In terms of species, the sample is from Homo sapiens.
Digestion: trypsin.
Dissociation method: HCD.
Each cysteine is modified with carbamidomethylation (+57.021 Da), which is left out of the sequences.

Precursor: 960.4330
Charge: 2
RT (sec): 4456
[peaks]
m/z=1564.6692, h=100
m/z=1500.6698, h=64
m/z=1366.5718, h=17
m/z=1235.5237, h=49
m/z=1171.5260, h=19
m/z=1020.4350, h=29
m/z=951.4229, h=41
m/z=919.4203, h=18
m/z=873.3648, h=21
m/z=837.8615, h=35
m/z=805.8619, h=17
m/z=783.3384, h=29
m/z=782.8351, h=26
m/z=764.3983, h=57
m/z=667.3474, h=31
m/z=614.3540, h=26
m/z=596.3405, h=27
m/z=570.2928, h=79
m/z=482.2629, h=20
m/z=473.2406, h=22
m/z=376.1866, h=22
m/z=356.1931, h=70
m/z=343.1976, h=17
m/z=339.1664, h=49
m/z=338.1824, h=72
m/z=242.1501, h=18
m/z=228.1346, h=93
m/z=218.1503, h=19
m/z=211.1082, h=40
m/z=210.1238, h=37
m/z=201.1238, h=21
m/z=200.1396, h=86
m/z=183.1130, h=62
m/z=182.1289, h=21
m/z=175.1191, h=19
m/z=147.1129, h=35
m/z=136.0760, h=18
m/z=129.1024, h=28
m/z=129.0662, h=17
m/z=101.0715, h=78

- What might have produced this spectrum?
  QVQPTMSQFEM[Oxidation]DTYAK
Match probability: 99%
Competing matches: none close

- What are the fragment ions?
  147.1129 [y1]; 218.1503 [y2]; 482.2629 [y4]; 873.3648 [y7]; 1020.4350 [y8]; 1235.5237 [y10]; 1366.5718 [y11]; 1564.6692 [y13]; 782.8351 [y13(2+)]; 228.1346 [b2]; 356.1931 [b3]; 129.1024 [y1-18]; 201.1238 [y2-17]; 1171.5260 [y10-64]; 1500.6698 [y13-64]; 837.8615 [y14-18(2+)]; 210.1238 [b2-18]; 211.1082 [b2-17]; 338.1824 [b3-18]; 339.1664 [b3-17]; 101.0715 [a1]; 200.1396 [a2]; 951.4229 [precursor-18(2+)]; 136.0760 [Y immonium]; 783.3384 [y13(2+) 13C]

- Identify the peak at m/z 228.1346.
  m/z 228.1346 is b2: the first 2 residues (QV), charge 1+.

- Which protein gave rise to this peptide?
  Neurobeachin-like protein 2 (NBEAL2, Q6ZNJ1), residues 1717 to 1732.

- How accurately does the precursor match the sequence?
  m/z (calc) = 960.4293; error = +3.8 ppm.

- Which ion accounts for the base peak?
  m/z 1564.6692 corresponds to y13, i.e. the last 13 residues (PTMSQFEMDTYAK), charge 1+.